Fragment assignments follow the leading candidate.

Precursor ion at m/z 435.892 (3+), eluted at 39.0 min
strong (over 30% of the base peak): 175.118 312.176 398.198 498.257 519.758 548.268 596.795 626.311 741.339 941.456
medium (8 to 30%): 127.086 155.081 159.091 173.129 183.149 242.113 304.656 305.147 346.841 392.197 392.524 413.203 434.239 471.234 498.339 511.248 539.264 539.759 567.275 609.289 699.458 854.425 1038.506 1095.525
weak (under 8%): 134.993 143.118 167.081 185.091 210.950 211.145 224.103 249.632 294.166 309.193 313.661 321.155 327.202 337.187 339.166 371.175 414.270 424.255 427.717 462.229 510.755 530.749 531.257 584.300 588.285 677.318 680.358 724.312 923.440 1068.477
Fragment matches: y1+ +R at 175.118 | y2+ +H at 312.176 | y3+ +W at 498.257 | y3++ at 249.632 | y4+ +Q at 626.311 | y4++ at 313.661 | y5+ +D at 741.339 | y5++ at 371.175 | y6+ +L at 854.425 | y6++ at 427.717 | y7+ +S at 941.456 | y7++ at 471.234 | y8+ +P at 1038.506 | y8++ at 519.758 | y8+++ at 346.841 | y9+ +G at 1095.525 | y9++ at 548.268 | y10++ +P at 596.795 | y10+++ at 398.198 | b2+ +LP at 211.145 | b7+ at 680.358 | y2-H2O+ at 294.166 | y4-NH3+ at 609.289 | y4-NH3++ at 305.147 | y5-NH3+ at 724.312 | y7-H2O+ at 923.440 | y7-H2O++ at 462.229 | y8-H2O++ at 510.755 | y8-NH3++ at 511.248 | y9-H2O++ at 539.264 | y9-NH3++ at 539.759 | y10-NH3++ at 588.285 | b5-H2O+ at 434.239 | a2+ at 183.149 | internal PG-CO at 127.086 | internal PG at 155.081 | internal PS-H2O at 167.081 | internal PS at 185.091 | internal GPS-H2O at 224.103 | internal GPS at 242.113 | internal PGPS at 339.166 | internal PSLD at 413.203 | internal PGPSLD at 567.275 | imm. W at 159.091
Peptide call: LPGPSLDQWHR
ID confidence: high, 99%
Lower-ranked matches: none
Modified residues: none | Matched intensity: 90% | Backbone bonds with an ion: 10 of 10 | From protein: ADP-ribosylation factor-like protein 6-interacting protein 4 (ARL6IP4, Q66PJ3) | Precursor neutral mass: 1304.654 Da | Order taken from the database: none

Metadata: Derived from Homo sapiens. The experiment used HCD for fragmentation.